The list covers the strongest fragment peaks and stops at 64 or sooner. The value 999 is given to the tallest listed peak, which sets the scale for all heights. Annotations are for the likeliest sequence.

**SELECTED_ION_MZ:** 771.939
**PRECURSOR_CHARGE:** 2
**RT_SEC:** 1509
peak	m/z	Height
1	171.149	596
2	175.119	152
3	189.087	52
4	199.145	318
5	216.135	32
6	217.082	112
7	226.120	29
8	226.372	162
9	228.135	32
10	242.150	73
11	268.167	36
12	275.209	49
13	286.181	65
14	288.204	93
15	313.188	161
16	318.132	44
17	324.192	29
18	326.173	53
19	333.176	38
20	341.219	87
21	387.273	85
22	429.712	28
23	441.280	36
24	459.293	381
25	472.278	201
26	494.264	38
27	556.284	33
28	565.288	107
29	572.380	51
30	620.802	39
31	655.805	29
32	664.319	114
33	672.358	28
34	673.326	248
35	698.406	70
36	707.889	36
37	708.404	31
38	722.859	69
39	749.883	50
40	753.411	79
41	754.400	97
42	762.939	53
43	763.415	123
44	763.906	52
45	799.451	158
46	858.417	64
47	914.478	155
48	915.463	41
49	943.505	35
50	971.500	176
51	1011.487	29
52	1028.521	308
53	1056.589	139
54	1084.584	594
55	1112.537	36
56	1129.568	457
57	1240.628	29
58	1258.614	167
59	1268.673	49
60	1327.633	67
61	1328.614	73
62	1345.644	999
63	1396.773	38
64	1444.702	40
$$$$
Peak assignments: 275.209 y2 +KK | 459.293 y4 +PS | 572.380 y5 +I | 858.417 b7 | 429.712 b7^2 | 971.500 b8 +I | 1084.584 b9 +I | 1268.673 b11 +PS | 1396.773 b12 +K | 441.280 y4-H2O | 943.505 a8 | 1056.589 a9 | 762.939 prec-H2O^2 | 313.188 int PSK
Possible sequences:
1) RVC(+57.02)EEIAIIPSKK 90%
Elemental formula: C67H119N19O20S
Calculated monoisotopic mass: 1541.8599 Da
Backbone bonds with an ion: 5 of 12
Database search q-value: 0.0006
Organism: Homo sapiens
Measured neutral mass: 1541.863 Da

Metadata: Derived from Homo sapiens. Sample details: strain: MCF7; material: cells; extract: pan-14-3-3 immunoprecipitation. Digestion was done with trypsin. Fragmentation by HCD; spectra measured on Orbitrap Exploris 480.